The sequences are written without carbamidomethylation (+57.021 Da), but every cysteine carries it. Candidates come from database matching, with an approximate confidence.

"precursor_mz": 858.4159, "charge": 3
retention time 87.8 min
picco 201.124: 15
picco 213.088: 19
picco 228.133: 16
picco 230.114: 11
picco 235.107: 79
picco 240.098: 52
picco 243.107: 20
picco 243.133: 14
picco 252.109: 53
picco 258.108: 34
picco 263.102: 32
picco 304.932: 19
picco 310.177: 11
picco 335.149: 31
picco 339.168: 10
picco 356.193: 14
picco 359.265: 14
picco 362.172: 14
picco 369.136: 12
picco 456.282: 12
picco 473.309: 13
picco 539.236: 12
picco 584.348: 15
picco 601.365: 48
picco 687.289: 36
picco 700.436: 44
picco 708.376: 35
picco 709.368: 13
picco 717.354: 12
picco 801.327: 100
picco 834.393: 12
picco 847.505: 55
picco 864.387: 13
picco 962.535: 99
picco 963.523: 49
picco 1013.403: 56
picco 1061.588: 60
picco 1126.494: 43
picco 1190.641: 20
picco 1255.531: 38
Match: DFTWHNPDLEQEVDFVQNIVK (0.99)
Elemental formula: C117H169N29O37; Calculated mass: 2572.2234 Da; Precursor error: +1.0 ppm; Matched intensity: 82%; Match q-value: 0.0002; Protein match: Valine--tRNA ligase (DPMN_092184, A0A9D4R1F4); Protein positions: 891-911; Taxon: Dreissena polymorpha; Order not fixed by the main ion series: D1-F2, T3-H5, P7-D8, I19-K21
Matched peaks: 213.088 internal-PD, 228.133 internal-VQ, 230.114 internal-EQ-CO, 235.107 a2, 240.098 internal-EQ-H2O, 243.107 internal-QN, 243.133 internal-LE, 252.109 internal-HN, 258.108 internal-EQ, 263.102 b2, 356.193 internal-QNI, 359.265 y3, 362.172 internal-VDF, 456.282 y4-NH3, 473.309 y4, 539.236 internal-TWHN, 584.348 y5-NH3, 601.365 y5, 687.289 b5, 700.436 y6, 801.327 b6, 847.505 y7, 962.535 y8, 1013.403 b8, 1061.588 y9, 1126.494 b9, 1190.641 y10, 1255.531 b10

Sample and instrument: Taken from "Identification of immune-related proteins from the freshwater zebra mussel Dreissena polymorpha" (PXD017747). The sample was obtained from Dreissena polymorpha. Enzyme used for proteolysis: trypsin. The instrument used was Q Exactive HF.